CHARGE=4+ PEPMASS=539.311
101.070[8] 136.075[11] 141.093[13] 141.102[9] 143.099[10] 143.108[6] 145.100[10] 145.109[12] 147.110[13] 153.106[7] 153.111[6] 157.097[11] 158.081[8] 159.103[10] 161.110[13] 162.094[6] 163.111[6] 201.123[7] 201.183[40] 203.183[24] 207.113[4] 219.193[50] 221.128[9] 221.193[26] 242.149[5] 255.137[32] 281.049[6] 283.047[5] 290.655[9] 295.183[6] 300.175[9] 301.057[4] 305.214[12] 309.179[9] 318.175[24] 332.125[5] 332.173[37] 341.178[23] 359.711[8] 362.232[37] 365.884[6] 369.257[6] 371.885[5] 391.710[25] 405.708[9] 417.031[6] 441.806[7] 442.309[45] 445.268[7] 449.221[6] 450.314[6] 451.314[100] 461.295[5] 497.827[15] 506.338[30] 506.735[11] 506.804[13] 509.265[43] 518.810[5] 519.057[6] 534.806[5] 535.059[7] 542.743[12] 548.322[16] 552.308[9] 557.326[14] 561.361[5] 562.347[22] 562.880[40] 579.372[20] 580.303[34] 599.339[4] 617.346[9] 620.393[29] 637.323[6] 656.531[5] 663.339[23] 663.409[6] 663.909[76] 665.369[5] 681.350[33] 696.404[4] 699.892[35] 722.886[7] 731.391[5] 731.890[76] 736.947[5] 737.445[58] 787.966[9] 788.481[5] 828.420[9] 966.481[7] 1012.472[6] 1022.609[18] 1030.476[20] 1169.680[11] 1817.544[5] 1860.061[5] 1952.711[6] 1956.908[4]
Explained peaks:
  451.314 y1
  442.309 y2^2
  506.338 y3^2
  562.880 y4^2
  620.393 y5^2
  663.909 y6^2
  737.445 y7^2
  787.966 y8^2
  362.232 b1
  509.265 b2
  580.303 b3
  681.350 b4
  828.420 b5
  1030.476 b7
  497.827 y3-NH3^2
  445.268 b2-CH4SO
  617.346 b4-CH4SO
  663.339 b4-H2O
  966.481 b7-CH4SO
  1012.472 b7-H2O
  552.308 a3
  534.806 precursor-H2O^4
  535.059 precursor-NH3^4
  101.070 immonium Q
  305.214 intact tag
  788.481 y8^2 isotope
Plausible peptides:
1) [iTRAQ8plex]-GM[Oxidation]ATFSDLQK[iTRAQ8plex]K[iTRAQ8plex]	0.99
Theoretical neutral mass: 2153.2283 Da
Measured neutral mass: 2153.215 Da
Order taken from the database: none

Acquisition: Source organism: Phaeodactylum tricornutum. The sample: material: cells; fraction: fraction 4. The instrument was LTQ Orbitrap Velos.